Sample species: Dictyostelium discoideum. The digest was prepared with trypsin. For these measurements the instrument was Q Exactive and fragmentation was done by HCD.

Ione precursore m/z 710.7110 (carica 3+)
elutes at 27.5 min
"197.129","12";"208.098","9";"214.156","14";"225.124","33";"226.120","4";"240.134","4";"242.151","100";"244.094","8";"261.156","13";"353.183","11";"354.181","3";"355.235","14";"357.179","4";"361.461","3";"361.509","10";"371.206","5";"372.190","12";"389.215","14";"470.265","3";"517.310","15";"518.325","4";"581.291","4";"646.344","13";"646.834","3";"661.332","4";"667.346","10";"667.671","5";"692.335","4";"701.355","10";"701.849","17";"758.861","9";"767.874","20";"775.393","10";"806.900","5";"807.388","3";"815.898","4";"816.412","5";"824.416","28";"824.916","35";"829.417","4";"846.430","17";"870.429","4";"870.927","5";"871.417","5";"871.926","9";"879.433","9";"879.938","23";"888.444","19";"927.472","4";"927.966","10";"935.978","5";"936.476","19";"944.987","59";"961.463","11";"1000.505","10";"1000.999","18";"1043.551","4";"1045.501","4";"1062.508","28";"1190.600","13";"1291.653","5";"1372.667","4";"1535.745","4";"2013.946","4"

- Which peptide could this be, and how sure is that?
  LQLQLDQTKTDAEEKQNK (prob. 0.99)

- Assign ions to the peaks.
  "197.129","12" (n/a);"208.098","9" (n/a);"214.156","14" (a2);"225.124","33" (b2-NH3);"226.120","4" (n/a);"240.134","4" (n/a);"242.151","100" (b2);"244.094","8" (internal DQ);"261.156","13" (y2);"353.183","11" (n/a);"354.181","3" (n/a);"355.235","14" (b3);"357.179","4" (internal QLD);"361.461","3" (n/a);"361.509","10" (n/a);"371.206","5" (y3-H2O);"372.190","12" (y3-NH3);"389.215","14" (y3);"470.265","3" (internal LQLD);"517.310","15" (y4);"518.325","4" (n/a);"581.291","4" (n/a);"646.344","13" (n/a);"646.834","3" (n/a);"661.332","4" (n/a);"667.346","10" (n/a);"667.671","5" (n/a);"692.335","4" (n/a);"701.355","10" (y12-H2O++);"701.849","17" (y12-NH3++);"758.861","9" (y13-H2O++);"767.874","20" (y13++);"775.393","10" (y6);"806.900","5" (n/a);"807.388","3" (n/a);"815.898","4" (y14-NH3++);"816.412","5" (n/a);"824.416","28" (y14++);"824.916","35" (y14++ M+1);"829.417","4" (n/a);"846.430","17" (y7);"870.429","4" (n/a);"870.927","5" (n/a);"871.417","5" (n/a);"871.926","9" (n/a);"879.433","9" (y15-H2O++);"879.938","23" (y15-NH3++);"888.444","19" (y15++);"927.472","4" (n/a);"927.966","10" (n/a);"935.978","5" (y16-H2O++);"936.476","19" (y16-NH3++);"944.987","59" (y16++);"961.463","11" (y8);"1000.505","10" (y17-NH3++);"1000.999","18" (y17-NH3++ M+1);"1043.551","4" (n/a);"1045.501","4" (n/a);"1062.508","28" (y9);"1190.600","13" (y10);"1291.653","5" (y11);"1372.667","4" (n/a);"1535.745","4" (n/a);"2013.946","4" (n/a)

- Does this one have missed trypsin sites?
  2 (after K9 and K15).